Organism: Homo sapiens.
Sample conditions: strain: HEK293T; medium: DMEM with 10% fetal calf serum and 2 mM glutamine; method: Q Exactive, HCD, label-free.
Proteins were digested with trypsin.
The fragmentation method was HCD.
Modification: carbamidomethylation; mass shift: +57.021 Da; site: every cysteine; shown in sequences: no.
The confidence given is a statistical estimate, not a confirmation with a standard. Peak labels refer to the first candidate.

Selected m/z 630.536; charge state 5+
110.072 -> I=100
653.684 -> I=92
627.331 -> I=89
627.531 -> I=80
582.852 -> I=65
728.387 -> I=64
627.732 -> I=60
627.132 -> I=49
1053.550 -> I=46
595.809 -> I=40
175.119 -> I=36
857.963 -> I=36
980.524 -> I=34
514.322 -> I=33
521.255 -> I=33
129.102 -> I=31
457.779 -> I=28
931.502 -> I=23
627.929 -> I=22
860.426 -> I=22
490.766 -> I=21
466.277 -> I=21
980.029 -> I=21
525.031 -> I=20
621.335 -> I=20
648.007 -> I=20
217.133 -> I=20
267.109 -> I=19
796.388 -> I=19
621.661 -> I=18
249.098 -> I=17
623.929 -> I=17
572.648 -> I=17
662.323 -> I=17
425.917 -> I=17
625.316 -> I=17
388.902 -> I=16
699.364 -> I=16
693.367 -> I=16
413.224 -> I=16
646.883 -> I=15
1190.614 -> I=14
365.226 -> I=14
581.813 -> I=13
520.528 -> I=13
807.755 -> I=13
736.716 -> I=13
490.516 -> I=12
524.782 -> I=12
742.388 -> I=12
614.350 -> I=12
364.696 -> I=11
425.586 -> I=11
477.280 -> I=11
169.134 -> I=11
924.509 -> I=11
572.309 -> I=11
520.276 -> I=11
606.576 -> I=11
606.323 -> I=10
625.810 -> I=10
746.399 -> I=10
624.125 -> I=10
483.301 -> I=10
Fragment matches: 175.119 y1 +R, 365.226 y6++, 457.779 y8++ +GK, 514.322 y9++ +I, 582.852 y10++ +H, 388.902 y10+++, 646.883 y11++ +Q, 477.280 y12+++ +H, 857.963 y16++, 572.309 y16+++, 931.502 y17++ +F, 621.335 y17+++, 980.029 y18++ +P, 653.684 y18+++, 699.364 y19+++ +H, 742.388 y20+++ +E, 807.755 y22+++ +PV, 483.301 b5, 614.350 b6 +M, 728.387 b7 +N, 364.696 b7++, 413.224 b8++ +P, 924.509 b9 +V, 1053.550 b10 +E, 1190.614 b11 +H, 595.809 b11++, 860.426 b17++, 662.323 b19+++ +HQ, 466.277 b5-NH3, 627.132 p-NH3^5, 249.098 EH-H2O internal, 267.109 EH internal, 110.072 immonium H, 572.648 y16+++ M+1, 627.331 p-NH3^5 M+1, 627.531 p-NH3^5 M+2, 627.732 p-NH3^5 M+3, 980.524 y18++ M+1
Assignment: VRGVAMNPVEHPFGGGNHQHIGKPSTIRR (very strong)
Chemical formula: C136H218N48O37S; Calculated mass: 3147.6373 Da; Explained intensity: 74%; Bond coverage: 16 of 28; Protein match: Large ribosomal subunit protein uL2 (RPL8, P62917); Position in protein: 199-227; Taxon: Homo sapiens; Order taken from the database: V1-A5, G14-N17, G22-K23, P24-R28